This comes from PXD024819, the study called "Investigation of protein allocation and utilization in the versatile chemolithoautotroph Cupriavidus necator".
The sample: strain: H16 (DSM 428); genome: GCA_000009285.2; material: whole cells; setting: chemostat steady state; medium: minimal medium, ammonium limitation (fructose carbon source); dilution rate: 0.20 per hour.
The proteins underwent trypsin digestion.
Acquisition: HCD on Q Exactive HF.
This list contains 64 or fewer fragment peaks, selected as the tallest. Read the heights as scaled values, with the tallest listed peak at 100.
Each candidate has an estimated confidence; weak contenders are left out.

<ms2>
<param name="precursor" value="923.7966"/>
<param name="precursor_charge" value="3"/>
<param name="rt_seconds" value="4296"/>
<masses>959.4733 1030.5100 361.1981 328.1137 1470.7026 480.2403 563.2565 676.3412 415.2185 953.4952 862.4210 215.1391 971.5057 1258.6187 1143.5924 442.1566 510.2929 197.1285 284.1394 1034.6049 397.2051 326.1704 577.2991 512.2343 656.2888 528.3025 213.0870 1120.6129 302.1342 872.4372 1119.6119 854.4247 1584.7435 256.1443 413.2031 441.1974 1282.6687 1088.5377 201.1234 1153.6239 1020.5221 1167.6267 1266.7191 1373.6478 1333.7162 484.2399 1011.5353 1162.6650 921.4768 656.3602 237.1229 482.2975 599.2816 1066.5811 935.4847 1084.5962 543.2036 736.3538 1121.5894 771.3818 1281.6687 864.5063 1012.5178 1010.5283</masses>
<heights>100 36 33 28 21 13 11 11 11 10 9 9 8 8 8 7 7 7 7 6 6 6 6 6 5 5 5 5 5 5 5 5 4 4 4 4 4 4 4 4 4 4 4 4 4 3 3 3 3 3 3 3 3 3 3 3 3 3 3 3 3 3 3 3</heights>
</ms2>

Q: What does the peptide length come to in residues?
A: Residues: 25.

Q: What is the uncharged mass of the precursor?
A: Result 2768.368 Da; calc: (m/z − 1.00728) × 3.

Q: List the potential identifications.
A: {"LTEALGADTVLTNPDDIAPWLSDWR": "high, 99%"}

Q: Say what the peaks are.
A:
197.1285: b2-H2O
201.1234: int. TV
213.0870: int. PD
215.1391: b2
256.1443: int. PW-CO
284.1394: int. PW
302.1342: int. TEA
326.1704: b3-H2O
328.1137: int. PDD
361.1981: y2
397.2051: b4-H2O
415.2185: b4
441.1974: int. PDDI
442.1566: int. NPDD
480.2403: y7(2+)
510.2929: b5-H2O
512.2343: int. PDDIA
528.3025: b5
563.2565: y4
599.2816: int. PWLSD
656.3602: b7
676.3412: y5
771.3818: b8
854.4247: b9-H2O
862.4210: y6
872.4372: b9
953.4952: b10-H2O
959.4733: y7
971.5057: b10
1030.5100: y8
1066.5811: b11-H2O
1084.5962: b11
1143.5924: y9
1167.6267: b12-H2O
1258.6187: y10
1281.6687: b13-H2O
1282.6687: b13-H2O iso1
1373.6478: y11
1470.7026: y12
1584.7435: y13

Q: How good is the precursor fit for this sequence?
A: m/z calculated: 923.7959. Resulting error: +0.8 ppm.

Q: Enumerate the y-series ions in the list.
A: y2, y4, y5, y6, y7, y8, y9, y10, y11, y12 and y13.

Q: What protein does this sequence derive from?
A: FAD-binding oxidoreductase (glcD3, Q0KBU8), residues 10 to 34.

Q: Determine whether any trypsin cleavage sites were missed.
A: Missed cleavages: none.